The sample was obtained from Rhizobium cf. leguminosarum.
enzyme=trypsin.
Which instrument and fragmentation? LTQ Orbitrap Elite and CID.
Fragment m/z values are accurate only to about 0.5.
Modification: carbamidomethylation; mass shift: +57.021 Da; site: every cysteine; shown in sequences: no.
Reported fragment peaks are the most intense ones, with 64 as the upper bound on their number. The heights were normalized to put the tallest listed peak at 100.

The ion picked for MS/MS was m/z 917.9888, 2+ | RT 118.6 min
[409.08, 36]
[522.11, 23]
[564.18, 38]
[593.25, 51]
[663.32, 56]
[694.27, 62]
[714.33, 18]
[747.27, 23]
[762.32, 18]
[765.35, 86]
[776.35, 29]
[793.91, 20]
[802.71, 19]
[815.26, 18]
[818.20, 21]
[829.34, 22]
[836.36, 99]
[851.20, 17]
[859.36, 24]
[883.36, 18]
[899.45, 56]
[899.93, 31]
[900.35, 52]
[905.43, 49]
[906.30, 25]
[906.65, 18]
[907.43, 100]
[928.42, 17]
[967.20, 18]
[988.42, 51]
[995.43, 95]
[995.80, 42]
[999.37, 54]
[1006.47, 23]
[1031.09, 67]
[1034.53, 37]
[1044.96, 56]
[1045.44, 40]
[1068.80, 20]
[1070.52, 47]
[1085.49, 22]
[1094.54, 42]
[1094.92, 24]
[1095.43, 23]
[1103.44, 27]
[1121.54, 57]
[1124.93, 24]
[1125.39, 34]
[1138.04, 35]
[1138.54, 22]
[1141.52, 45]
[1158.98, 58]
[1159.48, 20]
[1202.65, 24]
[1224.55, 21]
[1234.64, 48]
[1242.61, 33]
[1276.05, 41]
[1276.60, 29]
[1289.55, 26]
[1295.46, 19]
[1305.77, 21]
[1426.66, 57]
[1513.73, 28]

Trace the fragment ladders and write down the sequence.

The neutral mass of the precursor (m/z 917.9888, 2+) is 1833.963 Da.

Take water plus a proton (19.018) as the start and read the y series from the C-terminus:
y 409.08: +390.06 = an open gap
y 522.11: +113.03 = L/I
y 593.25: +71.14 = A
y 694.27: +101.02 = T
y 765.35: +71.08 = A
y 836.36: +71.01 = A
y 907.43: +71.07 = A
y 1006.47: +99.04 = V
y 1121.54: +115.07 = D
y 1234.64: +113.10 = L/I
y 1305.77: +71.13 = A
Delta (MH+ - last y): 529.20 = an open gap

b ladder (N-terminus first), start = proton (1.007):
b 714.33: +713.32 = an open gap
b 829.34: +115.01 = D
b 928.42: +99.08 = V
b 999.37: +70.95 = A
b 1070.52: +71.15 = A
b 1141.52: +71.00 = A
b 1242.61: +101.09 = T
b 1426.66: +184.05 = possibly A + L/I, or P + S (order not shown)
b 1513.73: +87.07 = S
From the last b ion to the whole peptide (MH+ - H2O): 303.23 = possibly F + R, or M(+15.99) + R (order not shown)

The steps fix [gap 529.20]ALDVAAATALS[gap 303.23], where a mass stands for residues that they leave open. Each L may be isoleucine.

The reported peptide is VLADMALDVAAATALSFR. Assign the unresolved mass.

VLADM weighs 529.257, for the gap of 529.20.
FR weighs 303.170, for the gap of 303.23.
Whole peptide: calculated 1833.966 Da, measured 1833.963.

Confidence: 0.99
Peak identities: 409.08 y3 | 522.11 y4 | 593.25 y5 | 694.27 y6 | 714.33 b7 | 747.27 y7-H2O | 765.35 y7 | 776.35 y15++ | 829.34 b8 | 836.36 y8 | 859.36 y17-H2O++ | 907.43 y9 | 928.42 b9 | 999.37 b10 | 1006.47 y10 | 1070.52 b11 | 1103.44 y11-H2O | 1121.54 y11 | 1141.52 b12 | 1224.55 b13-H2O | 1234.64 y12 | 1242.61 b13 | 1305.77 y13 | 1426.66 b15 | 1513.73 b16